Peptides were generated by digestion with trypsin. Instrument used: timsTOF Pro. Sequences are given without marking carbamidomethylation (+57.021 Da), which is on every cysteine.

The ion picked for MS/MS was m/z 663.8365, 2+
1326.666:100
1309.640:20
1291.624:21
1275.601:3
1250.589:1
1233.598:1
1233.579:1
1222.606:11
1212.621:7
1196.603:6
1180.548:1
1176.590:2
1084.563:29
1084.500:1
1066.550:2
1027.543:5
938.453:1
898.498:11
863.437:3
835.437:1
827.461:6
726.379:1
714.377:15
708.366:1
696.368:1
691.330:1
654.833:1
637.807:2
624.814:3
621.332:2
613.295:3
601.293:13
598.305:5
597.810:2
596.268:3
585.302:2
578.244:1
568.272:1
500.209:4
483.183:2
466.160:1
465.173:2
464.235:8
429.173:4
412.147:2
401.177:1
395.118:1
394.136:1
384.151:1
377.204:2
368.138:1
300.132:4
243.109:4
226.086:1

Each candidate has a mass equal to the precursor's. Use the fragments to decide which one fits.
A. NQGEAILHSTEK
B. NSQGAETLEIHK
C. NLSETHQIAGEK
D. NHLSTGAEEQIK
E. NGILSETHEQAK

A, NQGEAILHSTEK. b and y ions matched to peaks: 17 for A, 2 for B, 2 for C, 2 for D and 2 for E.

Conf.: 0.99
Matched peaks:
1326.666,p
1084.563,y10
714.377,y6
601.293,y5
898.498,y8
464.235,y4
1212.621,y11
827.461,y7
1027.543,y9
598.305,y11-NH3++
429.173,b4
500.209,b5
243.109,b2
300.132,b3
863.437,b8
613.295,b6
596.268,b6-NH3
597.810,y11-H2O++
483.183,b5-NH3
585.302,a6
377.204,y3
1066.550,y10-H2O
412.147,b4-NH3
726.379,b7
654.833,p-H2O++
1180.548,b11
835.437,a8
696.368,y6-H2O
401.177,a4
708.366,b7-H2O